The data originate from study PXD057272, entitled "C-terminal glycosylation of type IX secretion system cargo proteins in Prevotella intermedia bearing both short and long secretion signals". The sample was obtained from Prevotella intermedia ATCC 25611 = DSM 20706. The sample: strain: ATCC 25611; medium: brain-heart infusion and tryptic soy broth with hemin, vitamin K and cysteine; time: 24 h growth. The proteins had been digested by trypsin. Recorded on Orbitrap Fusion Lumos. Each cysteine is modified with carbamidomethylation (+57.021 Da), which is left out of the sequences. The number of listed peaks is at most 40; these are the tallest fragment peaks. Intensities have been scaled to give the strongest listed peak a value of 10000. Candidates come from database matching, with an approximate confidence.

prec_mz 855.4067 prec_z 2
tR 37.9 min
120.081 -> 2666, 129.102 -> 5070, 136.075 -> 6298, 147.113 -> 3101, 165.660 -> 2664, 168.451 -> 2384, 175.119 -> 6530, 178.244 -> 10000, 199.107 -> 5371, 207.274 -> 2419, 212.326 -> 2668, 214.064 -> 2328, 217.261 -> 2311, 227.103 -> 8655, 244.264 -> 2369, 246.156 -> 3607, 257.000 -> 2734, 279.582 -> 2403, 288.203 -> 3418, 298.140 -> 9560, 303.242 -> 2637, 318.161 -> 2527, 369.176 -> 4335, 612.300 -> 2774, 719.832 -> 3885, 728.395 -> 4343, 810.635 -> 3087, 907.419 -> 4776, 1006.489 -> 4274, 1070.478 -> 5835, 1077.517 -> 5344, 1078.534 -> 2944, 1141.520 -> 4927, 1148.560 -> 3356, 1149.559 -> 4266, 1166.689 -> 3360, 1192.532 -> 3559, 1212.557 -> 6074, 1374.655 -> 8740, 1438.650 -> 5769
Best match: ASIPEAAYDM(+15.99)EEVIR
Assignment confidence: very high, 99%
Other candidates: none close
Modified residues: oxidation on M10
Molecular formula: C73H116N18O27S
Calculated mass: 1708.7978 Da
Precursor mass error: +0.6 ppm
Intensity explained: 53%
Order not shown by the fragments: A1-I3, P4-E5, D9-V13
Ion assignments: 136.075 -> immonium Y, 175.119 -> y1, 288.203 -> y2, 298.140 -> PEA internal, 369.176 -> PEAA internal, 719.832 -> y12(2+), 728.395 -> y6-CH4SO, 907.419 -> y7, 1006.489 -> y8-CH4SO, 1070.478 -> y8, 1077.517 -> y9-CH4SO, 1141.520 -> y9, 1148.560 -> y10-CH4SO, 1149.559 -> y10-CH4SO 13C, 1212.557 -> y10, 1374.655 -> y12-CH4SO, 1438.650 -> y12